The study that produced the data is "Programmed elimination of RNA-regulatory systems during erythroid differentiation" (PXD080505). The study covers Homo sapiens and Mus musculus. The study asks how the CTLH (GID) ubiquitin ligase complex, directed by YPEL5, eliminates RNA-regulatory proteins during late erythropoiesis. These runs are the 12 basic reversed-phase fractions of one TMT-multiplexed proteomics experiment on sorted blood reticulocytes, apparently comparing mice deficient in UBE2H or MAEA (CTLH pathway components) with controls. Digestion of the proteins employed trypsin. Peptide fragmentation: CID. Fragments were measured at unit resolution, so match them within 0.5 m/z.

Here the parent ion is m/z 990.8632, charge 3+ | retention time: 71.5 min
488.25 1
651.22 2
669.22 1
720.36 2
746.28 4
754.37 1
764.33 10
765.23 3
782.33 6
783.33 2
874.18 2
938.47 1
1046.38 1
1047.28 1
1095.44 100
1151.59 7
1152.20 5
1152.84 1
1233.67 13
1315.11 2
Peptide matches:
* TGPSYYLPPTFPVASVPC(cam)K(tmt)PGGPVPR 60%
Peak annotations:
* 874.18 = y15²⁺
* 1095.44 = y19²⁺
* 1151.59 = y20²⁺
* 1233.67 = y21²⁺
* 782.33 = b7
* 746.28 = b14²⁺
* 764.33 = b7-H2O
* 765.23 = b7-H2O iso1
* 783.33 = b7 iso1